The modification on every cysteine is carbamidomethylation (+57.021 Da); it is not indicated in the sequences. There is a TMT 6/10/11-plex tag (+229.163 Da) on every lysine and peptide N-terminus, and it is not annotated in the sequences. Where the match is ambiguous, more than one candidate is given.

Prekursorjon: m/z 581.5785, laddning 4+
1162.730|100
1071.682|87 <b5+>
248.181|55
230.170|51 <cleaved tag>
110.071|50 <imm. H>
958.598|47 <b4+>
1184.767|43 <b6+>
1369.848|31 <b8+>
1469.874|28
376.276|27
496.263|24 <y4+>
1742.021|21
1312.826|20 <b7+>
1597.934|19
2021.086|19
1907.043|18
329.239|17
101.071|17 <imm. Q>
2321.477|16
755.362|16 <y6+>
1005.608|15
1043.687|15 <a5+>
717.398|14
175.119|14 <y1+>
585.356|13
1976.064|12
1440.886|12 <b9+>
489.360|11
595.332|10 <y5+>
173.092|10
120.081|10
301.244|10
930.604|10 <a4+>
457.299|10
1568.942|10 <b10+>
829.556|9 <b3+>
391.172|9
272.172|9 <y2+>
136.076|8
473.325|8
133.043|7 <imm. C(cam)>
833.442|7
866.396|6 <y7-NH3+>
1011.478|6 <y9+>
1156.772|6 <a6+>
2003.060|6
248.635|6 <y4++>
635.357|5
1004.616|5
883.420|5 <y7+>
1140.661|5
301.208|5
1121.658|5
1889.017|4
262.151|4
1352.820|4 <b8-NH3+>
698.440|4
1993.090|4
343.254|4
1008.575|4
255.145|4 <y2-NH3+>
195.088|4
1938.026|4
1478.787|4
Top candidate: KLEELIQGAQCVHSPR, probability 0.98
Monoisotopic mass: 2322.2884 Da
Share of listed intensity explained: 50%
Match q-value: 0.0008
Source protein: Superkiller complex protein 2 (SKIC2, Q15477)
Residues: 1004-1019
Neutral mass: 2322.285 Da

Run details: The sample is from Homo sapiens. Recorded for this sample: material: esophageal biopsy; multiplexed: Barrett's esophagus, paired adjacent normal and non-Barrett's control biopsies. The proteins were cleaved with trypsin. Note that the instrument was Q Exactive HF-X. Where isotope peaks gave a fragment's charge, it was converted to its singly charged m/z.